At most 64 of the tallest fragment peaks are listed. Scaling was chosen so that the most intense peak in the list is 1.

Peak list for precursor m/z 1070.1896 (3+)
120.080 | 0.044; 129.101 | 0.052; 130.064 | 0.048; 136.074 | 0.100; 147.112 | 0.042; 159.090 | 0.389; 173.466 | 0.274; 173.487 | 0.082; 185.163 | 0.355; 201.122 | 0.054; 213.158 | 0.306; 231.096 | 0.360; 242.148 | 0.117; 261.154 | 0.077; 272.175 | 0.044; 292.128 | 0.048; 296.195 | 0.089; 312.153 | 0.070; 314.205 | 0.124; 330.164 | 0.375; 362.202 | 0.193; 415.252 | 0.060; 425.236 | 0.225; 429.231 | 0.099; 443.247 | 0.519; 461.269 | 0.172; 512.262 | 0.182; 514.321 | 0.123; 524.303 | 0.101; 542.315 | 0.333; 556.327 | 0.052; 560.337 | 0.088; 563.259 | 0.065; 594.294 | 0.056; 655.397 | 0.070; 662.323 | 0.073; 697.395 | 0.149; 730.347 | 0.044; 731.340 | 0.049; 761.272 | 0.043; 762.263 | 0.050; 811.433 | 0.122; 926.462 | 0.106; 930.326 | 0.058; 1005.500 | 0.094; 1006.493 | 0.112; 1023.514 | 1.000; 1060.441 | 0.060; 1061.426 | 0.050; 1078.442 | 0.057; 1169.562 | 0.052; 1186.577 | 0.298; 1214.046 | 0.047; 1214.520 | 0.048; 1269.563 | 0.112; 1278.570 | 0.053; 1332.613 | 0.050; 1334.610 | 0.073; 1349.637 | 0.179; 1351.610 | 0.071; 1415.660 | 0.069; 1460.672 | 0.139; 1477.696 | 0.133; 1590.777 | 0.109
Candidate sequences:
1. LVTEVIQNGDDFTWIQYYPN[+0.9840]NHVVTNK (confidence 90%)
2. LVTEVIQNGDDFTWIQYYPNN[+0.9840]HVVTNK (confidence 10%)
The fragments leave the site open.
Molecular formula: C146H214N36O46; Cleavages seen: 18 of 26; Observed mass: 3207.547 Da; Order taken from the database: L1-V2, Q7-W14
Ion assignments for the leading candidate:
ion	m/z
y9+	1023.51
b4+	443.25
W immonium	159.09
internal VTE	330.16
internal TE	231.10
a2+	185.16
b5+	542.32
b2+	213.16
y10+	1186.58
b4-H2O+	425.24
y3+	362.20
y9++	512.26
y11+	1349.64
y4+	461.27
y6+	697.40
y12-NH3+	1460.67
y12+	1477.70
b3+	314.21
a5+	514.32
y7+	811.43
internal IQ	242.15
y9-NH3+	1006.49
y13+	1590.78
y8+	926.46
b5-H2O+	524.30
Y immonium	136.07
internal VTEV	429.23
y9-H2O+	1005.50
b3-H2O+	296.20
y5+	560.34
y2+	261.15
internal PN[+0.9840]NHVV	662.32
internal VTE-H2O	312.15
b6+	655.40
b13-NH3+	1415.66
a4+	415.25
internal VT	201.12
y1-H2O+	129.10
y11-NH3+	1332.61
internal QY	292.13
y12-H2O++	730.35
F immonium	120.08
y1+	147.11

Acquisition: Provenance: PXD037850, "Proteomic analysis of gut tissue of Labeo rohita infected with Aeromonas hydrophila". In terms of species, the sample is from Labeo rohita. The sample: material: intestine tissue; treatment: vehicle (PBS injection); time: 48 hours post infection. The protein sample was treated with trypsin for digestion. Measured on Orbitrap Fusion (HCD).